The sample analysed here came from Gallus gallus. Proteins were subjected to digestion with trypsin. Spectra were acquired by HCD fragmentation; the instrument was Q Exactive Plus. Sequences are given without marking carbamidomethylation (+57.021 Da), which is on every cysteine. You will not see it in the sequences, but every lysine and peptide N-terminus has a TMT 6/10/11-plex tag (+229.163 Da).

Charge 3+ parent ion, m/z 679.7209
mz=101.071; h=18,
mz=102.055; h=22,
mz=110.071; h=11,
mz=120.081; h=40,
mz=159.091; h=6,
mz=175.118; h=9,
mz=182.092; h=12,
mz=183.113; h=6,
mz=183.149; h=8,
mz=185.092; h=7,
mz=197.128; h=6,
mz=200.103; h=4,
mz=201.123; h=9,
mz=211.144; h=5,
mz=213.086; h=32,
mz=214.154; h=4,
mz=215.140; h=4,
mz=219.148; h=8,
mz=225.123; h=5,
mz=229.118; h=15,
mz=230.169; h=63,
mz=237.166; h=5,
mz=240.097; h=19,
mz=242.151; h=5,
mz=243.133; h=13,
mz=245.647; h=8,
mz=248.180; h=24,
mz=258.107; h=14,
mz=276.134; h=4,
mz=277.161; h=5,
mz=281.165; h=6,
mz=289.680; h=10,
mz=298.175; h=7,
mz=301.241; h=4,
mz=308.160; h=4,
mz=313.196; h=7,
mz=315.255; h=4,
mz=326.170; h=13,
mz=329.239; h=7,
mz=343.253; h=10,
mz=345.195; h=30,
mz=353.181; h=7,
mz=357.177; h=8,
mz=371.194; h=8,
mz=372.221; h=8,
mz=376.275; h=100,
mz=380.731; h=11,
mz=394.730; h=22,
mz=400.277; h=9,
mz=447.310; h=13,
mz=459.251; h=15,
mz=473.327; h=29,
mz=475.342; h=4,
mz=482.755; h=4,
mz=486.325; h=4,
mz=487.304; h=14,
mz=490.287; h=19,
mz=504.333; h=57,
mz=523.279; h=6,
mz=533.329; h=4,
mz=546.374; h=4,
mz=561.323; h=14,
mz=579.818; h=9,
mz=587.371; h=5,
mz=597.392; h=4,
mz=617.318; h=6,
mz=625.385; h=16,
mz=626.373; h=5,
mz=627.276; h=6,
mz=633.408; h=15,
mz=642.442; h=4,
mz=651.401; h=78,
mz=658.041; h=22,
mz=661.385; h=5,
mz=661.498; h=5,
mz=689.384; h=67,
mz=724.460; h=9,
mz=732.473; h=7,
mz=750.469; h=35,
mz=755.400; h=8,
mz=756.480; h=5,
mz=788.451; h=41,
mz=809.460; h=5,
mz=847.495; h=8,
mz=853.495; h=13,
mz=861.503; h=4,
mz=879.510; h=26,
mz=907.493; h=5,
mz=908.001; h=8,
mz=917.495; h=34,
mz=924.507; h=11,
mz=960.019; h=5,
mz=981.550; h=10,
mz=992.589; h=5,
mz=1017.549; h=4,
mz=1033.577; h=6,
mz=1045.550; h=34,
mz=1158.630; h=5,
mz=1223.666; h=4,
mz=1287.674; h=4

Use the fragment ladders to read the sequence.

A precursor at m/z 679.7209 with charge 3+ means a neutral mass of 2036.141 Da.

y ions, from the C-terminus, starting at water plus a proton (19.018):
y1 376.275: +357.257 = K(+229.16)
y2 504.333: +128.058 = Q
y3 651.401: +147.068 = F
y4 750.469: +99.068 = V
y5 879.510: +129.041 = E
y6 992.589: +113.079 = L/I
Taking the last y ion from MH+ leaves 1044.56 = an unread stretch

b ions in order from the N-terminus, measured from a proton (1.007):
b1 343.253: +342.246 = L/I with the terminal +229.16
b2 490.287: +147.034 = M(+15.99)
b3 561.323: +71.036 = A
b4 689.384: +128.061 = Q
b5 788.451: +99.067 = V
b6 917.495: +129.044 = E
b7 1045.550: +128.055 = Q
b8 1158.630: +113.080 = L/I
b9 1287.674: +129.044 = E

The matched peptide reads LM(ox)AQVEQLEVFQK and has a calculated mass of 2036.138 Da. The steps do not tell L from I, so the letters chosen there are not shown by the ladders.

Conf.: confident
Annotated peaks: y1 = 376.275 | y3 = 651.401 | b4 = 689.384 | tag ion = 230.169 | y2 = 504.333 | b5 = 788.451 | imm. F = 120.081 | y4 = 750.469 | b7 = 1045.550 | b6 = 917.495 | y5 = 879.510 | imm. E = 102.055 | int EQ-H2O = 240.097 | b2 = 490.287 | imm. Q = 101.071 | b4-CH4SO = 625.385 | int VE = 229.118 | b3 = 561.323 | int EQ = 258.107 | y2-NH3 = 487.304 | b6-CH4SO = 853.495 | int LE = 243.133 | b1 = 343.253 | b7-CH4SO = 981.550 | int VE-CO = 201.123 | int QVE = 357.177 | int EQL = 371.194 | int EQL-H2O = 353.181 | a4 = 661.385 | y6 = 992.589 | int QL = 242.151 | int LE-H2O = 225.123 | b8 = 1158.630 | y5-H2O = 861.503 | y2-H2O = 486.325 | a3 = 533.329 | int AQ = 200.103 | int QL-CO = 214.154 | b9 = 1287.674 | int LE-CO = 215.140 | a1 = 315.255 | int FQ = 276.134